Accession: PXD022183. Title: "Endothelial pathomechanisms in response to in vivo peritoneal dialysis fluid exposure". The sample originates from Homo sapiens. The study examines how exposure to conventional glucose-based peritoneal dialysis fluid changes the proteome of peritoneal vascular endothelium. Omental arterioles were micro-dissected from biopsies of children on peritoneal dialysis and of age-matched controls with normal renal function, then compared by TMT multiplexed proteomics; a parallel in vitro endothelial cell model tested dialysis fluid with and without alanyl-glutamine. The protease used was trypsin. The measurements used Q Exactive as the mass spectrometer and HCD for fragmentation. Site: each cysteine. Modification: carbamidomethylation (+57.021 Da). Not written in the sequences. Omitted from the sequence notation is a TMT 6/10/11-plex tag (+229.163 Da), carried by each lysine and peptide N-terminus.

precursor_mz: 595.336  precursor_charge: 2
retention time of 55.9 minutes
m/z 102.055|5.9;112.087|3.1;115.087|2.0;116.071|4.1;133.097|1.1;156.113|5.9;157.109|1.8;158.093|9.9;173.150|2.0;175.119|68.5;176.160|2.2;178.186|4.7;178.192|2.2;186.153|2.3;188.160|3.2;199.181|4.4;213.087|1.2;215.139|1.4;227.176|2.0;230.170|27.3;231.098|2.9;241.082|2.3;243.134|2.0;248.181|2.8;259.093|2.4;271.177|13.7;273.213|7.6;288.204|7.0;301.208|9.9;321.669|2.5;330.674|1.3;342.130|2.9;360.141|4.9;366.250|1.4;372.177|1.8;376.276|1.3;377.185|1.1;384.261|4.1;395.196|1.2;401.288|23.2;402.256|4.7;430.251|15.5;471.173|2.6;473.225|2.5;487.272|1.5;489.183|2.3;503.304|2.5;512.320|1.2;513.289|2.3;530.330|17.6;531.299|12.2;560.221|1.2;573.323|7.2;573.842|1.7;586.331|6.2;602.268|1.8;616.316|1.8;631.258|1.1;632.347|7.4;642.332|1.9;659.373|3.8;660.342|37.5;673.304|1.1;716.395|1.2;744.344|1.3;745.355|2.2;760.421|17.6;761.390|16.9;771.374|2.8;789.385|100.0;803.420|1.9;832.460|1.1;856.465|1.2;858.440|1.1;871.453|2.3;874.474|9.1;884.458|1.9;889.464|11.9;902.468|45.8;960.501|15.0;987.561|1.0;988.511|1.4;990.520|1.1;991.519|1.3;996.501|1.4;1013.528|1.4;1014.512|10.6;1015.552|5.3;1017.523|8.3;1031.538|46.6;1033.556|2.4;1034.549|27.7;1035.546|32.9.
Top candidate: AETEELIR (near certain, 99%)
Monoisotopic mass: 1188.6553 Da; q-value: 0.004; Protein match: Protein PML (PML, P29590); Location: 273-280; Protein's organism: Homo sapiens; Neutral mass: 1188.657 Da
Fragment ions:
* 102.06 = imm. E
* 112.09 = imm. R-NH3
* 157.11 = y1-H2O
* 158.09 = y1-NH3
* 175.12 = y1
* 199.18 = internal LI-CO
* 213.09 = internal ET-H2O
* 215.14 = internal EL-CO
* 227.18 = internal LI
* 230.17 = tag ion
* 231.10 = internal ET
* 241.08 = internal EE-H2O
* 243.13 = internal EL
* 259.09 = internal EE
* 271.18 = y2-NH3
* 273.21 = a1
* 288.20 = y2
* 301.21 = b1
* 342.13 = internal ETE-H2O
* 360.14 = internal ETE
* 372.18 = internal EEL
* 384.26 = y3-NH3
* 401.29 = y3
* 402.26 = a2
* 430.25 = b2
* 473.23 = internal TEEL
* 489.18 = internal ETEE
* 503.30 = a3
* 512.32 = y4-H2O
* 513.29 = b3-H2O
* 530.33 = y4
* 531.30 = b3
* 586.33 = prec-H2O 2+
* 632.35 = a4
* 642.33 = b4-H2O
* 659.37 = y5
* 660.34 = b4
* 760.42 = y6
* 761.39 = a5
* 771.37 = b5-H2O
* 789.39 = b5
* 871.45 = y7-H2O
* 874.47 = a6
* 884.46 = b6-H2O
* 889.46 = y7
* 902.47 = b6
* 987.56 = a7
* 1015.55 = b7